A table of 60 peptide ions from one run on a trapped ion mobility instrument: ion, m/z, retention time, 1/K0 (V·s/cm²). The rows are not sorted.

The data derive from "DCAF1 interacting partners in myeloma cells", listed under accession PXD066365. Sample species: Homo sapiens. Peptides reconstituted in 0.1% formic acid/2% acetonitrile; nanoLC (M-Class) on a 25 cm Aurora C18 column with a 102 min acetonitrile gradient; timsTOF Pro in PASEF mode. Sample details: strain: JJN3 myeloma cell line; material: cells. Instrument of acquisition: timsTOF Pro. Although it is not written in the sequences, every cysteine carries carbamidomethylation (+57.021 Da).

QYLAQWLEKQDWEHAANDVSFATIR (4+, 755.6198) RT 101.1 min; 1/K0 = 0.938
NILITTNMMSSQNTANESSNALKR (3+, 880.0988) RT 73.7 min; 1/K0 = 1.055
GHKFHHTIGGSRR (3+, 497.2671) RT 11.0 min; 1/K0 = 0.759
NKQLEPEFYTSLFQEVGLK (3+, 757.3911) RT 102.7 min; 1/K0 = 0.903
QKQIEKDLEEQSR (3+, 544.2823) RT 32.4 min; 1/K0 = 0.797
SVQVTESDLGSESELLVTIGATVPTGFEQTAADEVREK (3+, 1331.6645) RT 109.8 min; 1/K0 = 1.177
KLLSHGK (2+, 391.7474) RT 10.9 min; 1/K0 = 0.744
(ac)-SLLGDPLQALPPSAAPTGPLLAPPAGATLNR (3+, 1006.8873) RT 114.0 min; 1/K0 = 1.075
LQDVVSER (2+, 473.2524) RT 37.9 min; 1/K0 = 0.816
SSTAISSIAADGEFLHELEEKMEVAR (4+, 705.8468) RT 106.5 min; 1/K0 = 0.942
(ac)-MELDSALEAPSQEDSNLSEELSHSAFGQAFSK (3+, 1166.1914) RT 110.7 min; 1/K0 = 1.162
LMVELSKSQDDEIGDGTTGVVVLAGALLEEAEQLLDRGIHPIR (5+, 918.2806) RT 118.9 min; 1/K0 = 1.061
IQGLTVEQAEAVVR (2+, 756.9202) RT 79.1 min; 1/K0 = 1.009
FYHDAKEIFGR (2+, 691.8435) RT 53.6 min; 1/K0 = 0.977
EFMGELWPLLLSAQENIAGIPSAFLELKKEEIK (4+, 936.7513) RT 118.7 min; 1/K0 = 1.084
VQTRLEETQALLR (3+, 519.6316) RT 59.0 min; 1/K0 = 0.788
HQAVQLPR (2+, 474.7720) RT 33.1 min; 1/K0 = 0.811
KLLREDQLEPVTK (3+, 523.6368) RT 46.0 min; 1/K0 = 0.795
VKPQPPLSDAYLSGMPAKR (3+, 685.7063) RT 62.9 min; 1/K0 = 0.925
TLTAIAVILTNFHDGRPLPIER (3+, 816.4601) RT 105.3 min; 1/K0 = 1.002
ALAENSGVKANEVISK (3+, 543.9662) RT 44.3 min; 1/K0 = 0.822
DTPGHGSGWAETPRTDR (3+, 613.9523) RT 38.3 min; 1/K0 = 0.848
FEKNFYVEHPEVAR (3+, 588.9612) RT 52.5 min; 1/K0 = 0.849
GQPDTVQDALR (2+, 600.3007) RT 47.4 min; 1/K0 = 0.875
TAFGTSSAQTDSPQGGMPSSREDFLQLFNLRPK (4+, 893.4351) RT 97.8 min; 1/K0 = 1.055
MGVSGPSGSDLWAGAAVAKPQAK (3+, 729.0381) RT 73.5 min; 1/K0 = 0.982
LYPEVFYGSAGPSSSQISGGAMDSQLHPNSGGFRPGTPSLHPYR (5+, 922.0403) RT 89.0 min; 1/K0 = 1.048
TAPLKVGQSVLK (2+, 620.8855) RT 49.1 min; 1/K0 = 0.958
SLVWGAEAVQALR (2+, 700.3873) RT 91.3 min; 1/K0 = 0.963
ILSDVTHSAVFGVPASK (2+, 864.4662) RT 73.8 min; 1/K0 = 1.107
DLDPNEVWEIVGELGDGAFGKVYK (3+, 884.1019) RT 116.6 min; 1/K0 = 1.047
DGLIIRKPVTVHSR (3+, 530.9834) RT 40.7 min; 1/K0 = 0.807
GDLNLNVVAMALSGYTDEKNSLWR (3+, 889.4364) RT 118.2 min; 1/K0 = 1.004
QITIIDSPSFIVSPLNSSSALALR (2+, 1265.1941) RT 109.0 min; 1/K0 = 1.332
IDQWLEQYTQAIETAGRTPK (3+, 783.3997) RT 96.6 min; 1/K0 = 1.001
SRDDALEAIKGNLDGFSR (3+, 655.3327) RT 78.6 min; 1/K0 = 0.911
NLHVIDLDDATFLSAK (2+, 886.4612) RT 93.2 min; 1/K0 = 1.115
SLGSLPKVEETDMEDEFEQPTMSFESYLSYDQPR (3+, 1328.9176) RT 107.2 min; 1/K0 = 1.134
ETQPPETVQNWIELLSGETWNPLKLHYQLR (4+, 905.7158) RT 113.8 min; 1/K0 = 1.073
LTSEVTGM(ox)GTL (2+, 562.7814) RT 47.8 min; 1/K0 = 0.844
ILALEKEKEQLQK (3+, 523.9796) RT 47.4 min; 1/K0 = 0.772
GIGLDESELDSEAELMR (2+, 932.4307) RT 93.7 min; 1/K0 = 1.094
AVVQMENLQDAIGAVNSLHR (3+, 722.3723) RT 94.1 min; 1/K0 = 0.955
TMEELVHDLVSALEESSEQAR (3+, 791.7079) RT 116.2 min; 1/K0 = 1.006
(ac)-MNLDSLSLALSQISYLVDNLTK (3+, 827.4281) RT 119.7 min; 1/K0 = 1.065
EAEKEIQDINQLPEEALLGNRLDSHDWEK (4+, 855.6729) RT 92.4 min; 1/K0 = 1.013
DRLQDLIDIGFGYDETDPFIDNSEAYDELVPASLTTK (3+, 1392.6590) RT 115.4 min; 1/K0 = 1.193
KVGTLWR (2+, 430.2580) RT 37.6 min; 1/K0 = 0.760
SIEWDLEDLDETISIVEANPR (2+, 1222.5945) RT 113.0 min; 1/K0 = 1.247
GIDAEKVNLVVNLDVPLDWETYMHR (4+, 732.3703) RT 107.1 min; 1/K0 = 0.982
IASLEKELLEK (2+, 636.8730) RT 63.5 min; 1/K0 = 0.911
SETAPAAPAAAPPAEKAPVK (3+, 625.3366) RT 45.0 min; 1/K0 = 0.806
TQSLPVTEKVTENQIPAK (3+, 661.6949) RT 58.5 min; 1/K0 = 0.855
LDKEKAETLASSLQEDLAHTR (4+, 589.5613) RT 76.6 min; 1/K0 = 0.857
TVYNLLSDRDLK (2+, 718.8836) RT 68.2 min; 1/K0 = 0.990
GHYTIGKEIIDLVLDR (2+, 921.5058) RT 98.8 min; 1/K0 = 1.157
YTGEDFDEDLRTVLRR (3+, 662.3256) RT 84.8 min; 1/K0 = 0.880
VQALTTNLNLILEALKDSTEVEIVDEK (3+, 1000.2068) RT 115.4 min; 1/K0 = 1.188
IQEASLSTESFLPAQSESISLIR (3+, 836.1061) RT 100.5 min; 1/K0 = 0.935
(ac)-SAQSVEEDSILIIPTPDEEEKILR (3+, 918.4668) RT 107.0 min; 1/K0 = 1.014